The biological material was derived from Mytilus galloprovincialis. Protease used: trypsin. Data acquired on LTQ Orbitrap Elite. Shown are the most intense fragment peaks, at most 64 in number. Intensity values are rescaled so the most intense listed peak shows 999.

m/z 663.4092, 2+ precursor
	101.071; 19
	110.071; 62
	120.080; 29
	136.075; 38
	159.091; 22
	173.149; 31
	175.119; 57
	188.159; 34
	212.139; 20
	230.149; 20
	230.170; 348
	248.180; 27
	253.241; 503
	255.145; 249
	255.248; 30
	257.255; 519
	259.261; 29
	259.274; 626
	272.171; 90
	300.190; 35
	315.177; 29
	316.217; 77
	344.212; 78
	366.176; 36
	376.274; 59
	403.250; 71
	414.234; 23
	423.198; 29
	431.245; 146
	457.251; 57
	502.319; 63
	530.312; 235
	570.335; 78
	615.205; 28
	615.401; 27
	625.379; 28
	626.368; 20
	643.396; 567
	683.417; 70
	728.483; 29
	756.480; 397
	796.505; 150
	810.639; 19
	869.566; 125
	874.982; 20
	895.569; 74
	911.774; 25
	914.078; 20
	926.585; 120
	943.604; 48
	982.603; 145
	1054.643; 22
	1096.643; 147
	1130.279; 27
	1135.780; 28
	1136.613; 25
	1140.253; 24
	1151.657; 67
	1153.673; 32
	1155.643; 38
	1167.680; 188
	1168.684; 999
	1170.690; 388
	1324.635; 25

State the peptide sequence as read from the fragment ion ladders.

In neutral form, the 2+ precursor at m/z 663.4092 has a mass of 1324.804 Da.

y ladder as read from the C-terminus, with water plus a proton (19.018) as the base:
y1 175.119: +156.101 = R
y2 272.171: +97.052 = P
y4 457.251: +185.080 = possibly A + N, or G + Q (order not shown)
y5 570.335: +113.084 = L/I
y6 683.417: +113.082 = L/I
y7 796.505: +113.088 = L/I
y8 895.569: +99.064 = V
y9 982.603: +87.034 = S
What remains between the final y ion and the whole peptide (MH+)? 343.21 = N with the terminal +229.16

The b series is read from the N-terminus and starts from a proton (1.007):
b1 344.212: +343.205 = N with the terminal +229.16
b2 431.245: +87.033 = S
b3 530.312: +99.067 = V
b4 643.396: +113.084 = L/I
b5 756.480: +113.084 = L/I
b6 869.566: +113.086 = L/I
b7 926.585: +57.019 = G
b8 1054.643: +128.058 = Q
Step from the last b ion to MH+ less water: 253.16 = possibly P + R (order not shown)

Assigned peptide [TMT6plex]-NSVLIIGQPR, theoretical mass 1324.803 Da. These steps cannot tell L from I.

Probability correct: 0.99
Peak identities: 643.396 b4, 756.480 b5, 230.170 whole tag, 255.145 y2-NH3, 530.312 b3, 796.505 y7, 431.245 b2, 982.603 y9, 869.566 b6, 926.585 b7, 272.171 y2, 570.335 y5, 344.212 b1, 316.217 a1, 895.569 y8, 403.250 a2, 683.417 y6, 502.319 a3, 457.251 y4, 175.119 y1, 300.190 int SVL, 728.483 a5, 615.401 a4, 1054.643 b8, 626.368 b4-NH3, 101.071 Q immonium